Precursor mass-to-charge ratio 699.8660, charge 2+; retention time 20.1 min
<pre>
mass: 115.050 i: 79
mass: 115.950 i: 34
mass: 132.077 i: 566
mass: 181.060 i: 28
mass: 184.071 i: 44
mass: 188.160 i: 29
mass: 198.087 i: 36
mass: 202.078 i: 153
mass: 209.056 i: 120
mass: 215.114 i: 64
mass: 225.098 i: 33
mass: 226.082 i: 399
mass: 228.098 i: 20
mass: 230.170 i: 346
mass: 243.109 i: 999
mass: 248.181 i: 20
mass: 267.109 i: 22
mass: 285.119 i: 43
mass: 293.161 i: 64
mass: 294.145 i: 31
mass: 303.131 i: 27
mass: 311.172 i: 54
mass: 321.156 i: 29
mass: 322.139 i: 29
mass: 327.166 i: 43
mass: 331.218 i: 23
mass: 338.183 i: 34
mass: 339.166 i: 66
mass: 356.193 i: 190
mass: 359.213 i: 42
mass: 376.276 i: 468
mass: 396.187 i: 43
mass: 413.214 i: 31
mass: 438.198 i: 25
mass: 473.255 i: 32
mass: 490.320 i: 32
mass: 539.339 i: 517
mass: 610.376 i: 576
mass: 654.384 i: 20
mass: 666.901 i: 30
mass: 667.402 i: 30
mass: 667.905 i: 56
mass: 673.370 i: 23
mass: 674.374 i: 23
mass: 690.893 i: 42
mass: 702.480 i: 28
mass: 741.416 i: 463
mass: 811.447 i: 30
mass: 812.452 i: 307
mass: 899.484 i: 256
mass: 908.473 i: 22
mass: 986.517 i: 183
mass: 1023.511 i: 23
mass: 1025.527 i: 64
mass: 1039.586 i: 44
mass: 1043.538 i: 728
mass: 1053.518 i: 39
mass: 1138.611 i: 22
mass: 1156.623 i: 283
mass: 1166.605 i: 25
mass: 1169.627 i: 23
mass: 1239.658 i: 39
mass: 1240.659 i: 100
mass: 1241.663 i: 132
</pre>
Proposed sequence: NQIGSSAMAYK[TMT6plex]
Posterior probability: 0.99
Mods: a TMT 6/10/11-plex tag on K11; Molecular formula: C57[13C]4H100N15[15N]O19S; Mass error: -0.1 ppm; Intensity explained: 72%; Bond coverage: 9 of 10; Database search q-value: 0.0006; Observed mass: 1397.717 Da; Stretches of unproven order: N1-Q2
Peak labels: 215.114 is a_2; 225.098 is b_2-18; 226.082 is b_2-17; 230.170 is tag ion; 243.109 is b_2; 303.131 is GSSA internal; 338.183 is b_3-18; 339.166 is b_3-17; 356.193 is b_3; 376.276 is y_1; 396.187 is b_4-17; 413.214 is b_4; 539.339 is y_2; 610.376 is y_3; 741.416 is y_4; 812.452 is y_5; 899.484 is y_6; 986.517 is y_7; 1025.527 is y_8-18; 1043.538 is y_8; 1138.611 is y_9-18; 1156.623 is y_9

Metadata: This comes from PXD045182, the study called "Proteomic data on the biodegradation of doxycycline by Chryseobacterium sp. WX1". The sample analysed here came from Chryseobacterium sp. P567. Sample details: strain: WX1; material: cells; time: 24 h; medium: doxycycline degradation medium. Proteins were cut into peptides with trypsin. Acquisition details: instrument Orbitrap Exploris 480, fragmentation HCD.